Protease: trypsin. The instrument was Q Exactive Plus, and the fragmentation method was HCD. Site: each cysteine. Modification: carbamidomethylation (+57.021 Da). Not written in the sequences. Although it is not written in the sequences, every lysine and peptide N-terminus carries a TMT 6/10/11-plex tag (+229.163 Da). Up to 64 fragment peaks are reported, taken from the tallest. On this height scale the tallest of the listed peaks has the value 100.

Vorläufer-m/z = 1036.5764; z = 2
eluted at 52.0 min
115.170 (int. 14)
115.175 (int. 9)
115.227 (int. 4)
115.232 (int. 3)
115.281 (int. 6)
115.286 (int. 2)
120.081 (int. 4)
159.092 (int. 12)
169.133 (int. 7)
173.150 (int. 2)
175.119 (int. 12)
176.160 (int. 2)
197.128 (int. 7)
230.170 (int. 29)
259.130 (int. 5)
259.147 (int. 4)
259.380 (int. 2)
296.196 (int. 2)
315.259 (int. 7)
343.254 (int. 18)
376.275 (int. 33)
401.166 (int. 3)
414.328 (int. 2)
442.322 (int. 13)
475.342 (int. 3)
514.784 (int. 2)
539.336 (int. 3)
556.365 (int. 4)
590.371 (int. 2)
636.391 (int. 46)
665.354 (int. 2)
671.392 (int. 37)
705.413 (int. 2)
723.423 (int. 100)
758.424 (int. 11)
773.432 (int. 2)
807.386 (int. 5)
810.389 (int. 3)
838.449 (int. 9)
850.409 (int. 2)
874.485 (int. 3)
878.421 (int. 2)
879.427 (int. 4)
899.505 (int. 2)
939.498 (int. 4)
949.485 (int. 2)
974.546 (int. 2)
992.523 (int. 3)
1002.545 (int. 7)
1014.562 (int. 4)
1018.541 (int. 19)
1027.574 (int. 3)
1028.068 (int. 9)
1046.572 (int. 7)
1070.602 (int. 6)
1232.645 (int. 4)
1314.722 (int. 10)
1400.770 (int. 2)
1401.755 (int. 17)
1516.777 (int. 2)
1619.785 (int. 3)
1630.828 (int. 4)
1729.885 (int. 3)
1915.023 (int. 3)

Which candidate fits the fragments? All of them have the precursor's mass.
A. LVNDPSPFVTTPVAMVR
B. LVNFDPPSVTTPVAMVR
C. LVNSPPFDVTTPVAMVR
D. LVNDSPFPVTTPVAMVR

Answer: D (LVNDSPFPVTTPVAMVR). Matched fragment ions of the b and y series: 12 for A, 10 for B, 10 for C and 16 for D.

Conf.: 99%
Peak annotations:
120.081	F immonium
175.119	y1
230.170	intact tag
315.259	a1
343.254	b1
414.328	a2
442.322	b2
539.336	b3-NH3
556.365	b3
671.392	b4
758.424	b5
773.432	y7
838.449	b6-NH3
874.485	y8
974.546	a7
1002.545	b7
1027.574	parent-H2O 2+
1028.068	parent-NH3 2+
1070.602	y10
1314.722	y12
1400.770	b11
1401.755	y13
1516.777	y14
1630.828	y15
1729.885	y16